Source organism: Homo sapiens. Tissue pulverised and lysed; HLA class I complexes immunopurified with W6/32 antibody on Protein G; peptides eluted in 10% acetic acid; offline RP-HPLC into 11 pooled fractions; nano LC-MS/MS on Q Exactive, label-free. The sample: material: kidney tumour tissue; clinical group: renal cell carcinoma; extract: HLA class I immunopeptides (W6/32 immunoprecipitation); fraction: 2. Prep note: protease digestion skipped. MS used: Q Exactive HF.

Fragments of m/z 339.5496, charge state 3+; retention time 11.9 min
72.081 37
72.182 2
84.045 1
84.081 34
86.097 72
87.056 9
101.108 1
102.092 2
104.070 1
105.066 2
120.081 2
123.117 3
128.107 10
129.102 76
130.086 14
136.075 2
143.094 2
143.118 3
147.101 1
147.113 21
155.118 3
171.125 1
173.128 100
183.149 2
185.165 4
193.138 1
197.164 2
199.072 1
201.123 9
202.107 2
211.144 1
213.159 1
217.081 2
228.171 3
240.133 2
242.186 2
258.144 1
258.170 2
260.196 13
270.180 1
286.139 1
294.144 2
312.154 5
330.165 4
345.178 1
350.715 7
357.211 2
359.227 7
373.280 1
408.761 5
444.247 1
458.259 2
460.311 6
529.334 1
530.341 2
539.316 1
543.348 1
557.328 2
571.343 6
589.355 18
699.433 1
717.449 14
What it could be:
1. KEVLSSILK, 99%
Modified residues: none | Molecular formula: C46H85N11O14 | Explained intensity: 54% | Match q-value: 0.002 | Source protein: Protein virilizer homolog (VIRMA, Q69YN4) | Taxon: Homo sapiens
Identified fragments: 147.113 = y1, 260.196 = y2, 373.280 = y3, 460.311 = y4, 258.144 = b2, 357.211 = b3, 557.328 = b5, 129.102 = y1-18, 130.086 = y1-17, 242.186 = y2-18, 529.334 = y5-18, 240.133 = b2-18, 539.316 = b5-18, 101.108 = a1, 72.081 = imm. V, 84.045 = imm. E-18, 84.081 = imm. K-17, 86.097 = imm. L/I